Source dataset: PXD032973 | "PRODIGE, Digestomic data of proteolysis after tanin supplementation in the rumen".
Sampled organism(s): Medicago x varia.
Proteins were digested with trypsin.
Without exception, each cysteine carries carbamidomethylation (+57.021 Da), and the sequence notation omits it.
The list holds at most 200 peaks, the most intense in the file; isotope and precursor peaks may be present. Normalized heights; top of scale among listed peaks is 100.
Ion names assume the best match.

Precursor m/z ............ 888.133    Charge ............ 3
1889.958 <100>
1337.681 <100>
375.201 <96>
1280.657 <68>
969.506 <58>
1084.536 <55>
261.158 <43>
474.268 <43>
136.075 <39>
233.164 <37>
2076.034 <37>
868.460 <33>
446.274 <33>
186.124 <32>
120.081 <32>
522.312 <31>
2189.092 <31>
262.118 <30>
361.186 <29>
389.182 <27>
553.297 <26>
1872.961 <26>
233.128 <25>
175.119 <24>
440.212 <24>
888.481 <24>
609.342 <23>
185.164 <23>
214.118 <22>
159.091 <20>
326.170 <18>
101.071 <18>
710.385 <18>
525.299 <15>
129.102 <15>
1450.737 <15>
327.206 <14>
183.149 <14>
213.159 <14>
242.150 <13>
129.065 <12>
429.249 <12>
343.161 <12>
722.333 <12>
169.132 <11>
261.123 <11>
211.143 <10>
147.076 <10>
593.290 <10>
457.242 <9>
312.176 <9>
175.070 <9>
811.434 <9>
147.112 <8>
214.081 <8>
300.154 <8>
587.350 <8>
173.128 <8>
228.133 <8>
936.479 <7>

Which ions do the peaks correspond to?
y1+ = 175.119 | y2+ = 312.176 | y4+ = 522.312 | y5+ = 609.342 | y6+ = 710.385 | y7+ = 811.434 | y8+ = 868.460 | y9+ = 969.506 | y10+ = 1084.536 | y12+ = 1280.657 | y13+ = 1337.681 | y14+ = 1450.737 | y18+ = 1889.958 | y20+ = 2076.034 | y21+ = 2189.092 | b2+ = 261.158 | b3+ = 375.201 | b4+ = 474.268 | b5+ = 587.350 | y18-NH3+ = 1872.961 | y18-H2O++ = 936.479 | b4-NH3+ = 457.242 | a2+ = 233.164 | a4+ = 446.274 | int PI-CO = 183.149 | int VL-CO = 185.164 | int NV-CO = 186.124 | int PI = 211.143 | int VL = 213.159 | int NV = 214.118 | int NL = 228.133 | int FN = 262.118 | int LGE = 300.154 | int PID = 326.170 | int IDN = 343.161 | int FNV = 361.186 | int PIDN = 440.212 | int PIDNL = 553.297 | imm(F) = 120.081

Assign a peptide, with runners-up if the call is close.
IFNVLGEPIDNLGPVDTGTTSPIHR (firm, 99%)

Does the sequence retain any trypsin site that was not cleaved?
Zero missed sites.

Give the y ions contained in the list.
y1, y2, y4, y5, y6, y7, y8, y9, y10, y12, y13, y14, y18, y20 and y21.

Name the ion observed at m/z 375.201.
The ion at m/z 375.201 is b3+, corresponding to the first 3 residues (IFN), charge 1+.

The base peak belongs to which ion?
It is y18+ at m/z 1889.958: the last 18 residues (PIDNLGPVDTGTTSPIHR), charge 1+.